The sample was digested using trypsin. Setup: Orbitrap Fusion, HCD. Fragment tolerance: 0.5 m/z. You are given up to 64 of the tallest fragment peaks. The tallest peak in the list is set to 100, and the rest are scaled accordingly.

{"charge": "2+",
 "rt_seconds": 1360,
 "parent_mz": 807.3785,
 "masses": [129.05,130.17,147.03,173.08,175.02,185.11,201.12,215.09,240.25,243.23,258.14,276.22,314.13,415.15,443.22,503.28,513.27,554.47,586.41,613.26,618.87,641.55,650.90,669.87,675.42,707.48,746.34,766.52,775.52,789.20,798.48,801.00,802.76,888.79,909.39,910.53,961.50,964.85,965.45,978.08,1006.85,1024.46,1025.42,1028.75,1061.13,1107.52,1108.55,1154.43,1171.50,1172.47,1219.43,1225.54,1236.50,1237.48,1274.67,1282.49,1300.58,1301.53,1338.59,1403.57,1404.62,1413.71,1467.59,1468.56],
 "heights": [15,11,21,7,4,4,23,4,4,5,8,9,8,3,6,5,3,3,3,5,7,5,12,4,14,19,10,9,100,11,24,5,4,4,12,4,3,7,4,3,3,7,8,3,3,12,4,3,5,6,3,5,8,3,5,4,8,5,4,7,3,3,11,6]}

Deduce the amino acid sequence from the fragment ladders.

The precursor ion at m/z 807.3785 carries charge 2+, so its neutral mass is 1612.742 Da.

The y ladder begins at 19.018 (water plus a proton) and is read from the C-terminus:
y1 147.03: +128.01 = K/Q
y2 276.22: +129.19 = E
y4 503.28: +227.06 = possibly A + R, or K/Q + V, or L/I + N (order not shown)
y6 746.34: +243.06 = possibly D + K/Q, or E + N, or G + W, or R + S (order not shown)
y7 909.39: +163.05 = Y
y8 1024.46: +115.07 = D
y9 1171.50: +147.04 = maybe F, or M(+15.99)
y10 1300.58: +129.08 = E
y11 1413.71: +113.13 = L/I
Subtracting the last y ion from MH+: 200.04 = possibly A + E, or C + P, or L/I + S, or T + V (order not shown)

b ions: N-terminus first, starting mass one proton (1.007):
b2 201.12: +200.11 = possibly A + E, or C + P, or L/I + S, or T + V (order not shown)
b3 314.13: +113.01 = L/I
b4 443.22: +129.09 = E
b? 1225.54: +782.32 = an open gap
b? 1338.59: +113.05 = L/I
b? 1467.59: +129.00 = E
The gap from the last b ion to the whole peptide (MH+, less water) is 128.15, which corresponds to K/Q

Across the two ladders, b 1225.54 to the complement of y 503.28: 114.06 = N

These steps get as far as [200.11 Da]LE[147.04 Da]DY[243.06 Da]NLE(K/Q), leaving the gaps open. I and L are not distinguished.

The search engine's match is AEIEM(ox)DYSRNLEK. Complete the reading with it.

AE accounts for the 200.11 gap (calc. 200.080).
M(ox) accounts for the 147.04 gap (calc. 147.035).
SR accounts for the 243.06 gap (calc. 243.133).
The whole peptide comes to 1612.740 Da, against 1612.742 measured.

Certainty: secure
Annotated peaks: {"precursor-H2O 2+": 798.48, "b2": 201.12, "y1": 147.03, "y11 2+": 707.48, "y1-H2O": 129.05, "y10 2+": 650.90, "y7": 909.39, "b12": 1467.59, "y6": 746.34, "y2": 276.22, "y10": 1300.58, "b3": 314.13, "y2-H2O": 258.14, "y8": 1024.46, "a2": 173.08, "b4": 443.22, "b12 13C": 1468.56, "y9": 1171.50, "y4": 503.28, "b10": 1225.54, "y10 13C": 1301.53, "y10-H2O": 1282.49, "y7 13C": 910.53, "b11": 1338.59, "y9 2+": 586.41, "y9-NH3": 1154.43, "a4": 415.15, "y11": 1413.71}